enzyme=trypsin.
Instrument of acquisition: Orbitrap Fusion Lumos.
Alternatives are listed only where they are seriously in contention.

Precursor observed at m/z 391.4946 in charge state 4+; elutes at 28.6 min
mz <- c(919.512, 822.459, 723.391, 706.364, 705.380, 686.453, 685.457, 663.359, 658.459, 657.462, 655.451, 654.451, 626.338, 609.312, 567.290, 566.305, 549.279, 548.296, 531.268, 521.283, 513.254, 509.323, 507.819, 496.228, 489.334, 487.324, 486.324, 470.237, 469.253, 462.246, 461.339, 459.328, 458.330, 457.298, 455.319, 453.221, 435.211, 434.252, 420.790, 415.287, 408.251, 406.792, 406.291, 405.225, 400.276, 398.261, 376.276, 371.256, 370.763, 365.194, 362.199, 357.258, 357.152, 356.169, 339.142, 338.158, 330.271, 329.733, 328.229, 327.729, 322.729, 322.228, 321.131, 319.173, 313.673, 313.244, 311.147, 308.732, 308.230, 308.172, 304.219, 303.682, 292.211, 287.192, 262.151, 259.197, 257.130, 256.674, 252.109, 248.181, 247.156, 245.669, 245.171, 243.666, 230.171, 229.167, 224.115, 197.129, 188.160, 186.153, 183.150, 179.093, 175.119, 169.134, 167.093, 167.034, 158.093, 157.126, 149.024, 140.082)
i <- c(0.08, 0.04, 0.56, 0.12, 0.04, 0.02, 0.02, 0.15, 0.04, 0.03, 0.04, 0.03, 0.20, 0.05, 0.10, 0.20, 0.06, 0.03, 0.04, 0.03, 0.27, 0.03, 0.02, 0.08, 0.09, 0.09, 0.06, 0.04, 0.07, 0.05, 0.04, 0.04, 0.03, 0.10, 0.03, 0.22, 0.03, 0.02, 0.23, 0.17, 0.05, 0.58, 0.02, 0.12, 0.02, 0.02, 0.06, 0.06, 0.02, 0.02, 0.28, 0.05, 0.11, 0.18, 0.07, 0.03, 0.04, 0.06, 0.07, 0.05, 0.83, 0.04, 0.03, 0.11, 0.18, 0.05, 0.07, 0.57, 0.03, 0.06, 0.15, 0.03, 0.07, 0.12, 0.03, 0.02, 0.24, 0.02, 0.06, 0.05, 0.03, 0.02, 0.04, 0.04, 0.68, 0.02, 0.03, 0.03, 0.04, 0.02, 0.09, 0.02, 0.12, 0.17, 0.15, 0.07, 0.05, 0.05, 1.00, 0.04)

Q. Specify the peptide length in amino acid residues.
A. Peptide length = 10 residues.

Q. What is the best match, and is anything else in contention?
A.
1) (tmt)-GK(tmt)PVPIH(cam)GSR	highly likely

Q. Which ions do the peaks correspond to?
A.
m/z 322.73: b2^2
m/z 230.17: intact tag
m/z 723.39: y6
m/z 362.20: y6^2
m/z 513.25: y4
m/z 257.13: y4^2
m/z 420.79: b4^2
m/z 626.34: y5
m/z 313.67: y5^2
m/z 706.36: y6-NH3
m/z 287.19: b1
m/z 405.23: int PIH(cam)
m/z 175.12: y1
m/z 319.17: y3
m/z 919.51: y8
m/z 496.23: y4-NH3
m/z 339.14: int H(cam)GS
m/z 549.28: int PIH(cam)GS
m/z 371.26: b3^2
m/z 158.09: y1-NH3
m/z 462.25: int PIH(cam)G
m/z 609.31: y5-NH3
m/z 705.38: y6-H2O
m/z 822.46: y7
m/z 321.13: int H(cam)GS-H2O
m/z 262.15: y2
m/z 365.19: int IH(cam)G
m/z 259.20: a1

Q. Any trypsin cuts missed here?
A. No missed cleavages.

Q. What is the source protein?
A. 2',3'-cyclic-nucleotide 3'-phosphodiesterase (Cnp, P16330), residues 400 to 409.

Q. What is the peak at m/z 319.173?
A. The peak at m/z 319.173 is y3: the last 3 residues (GSR), charge 1+.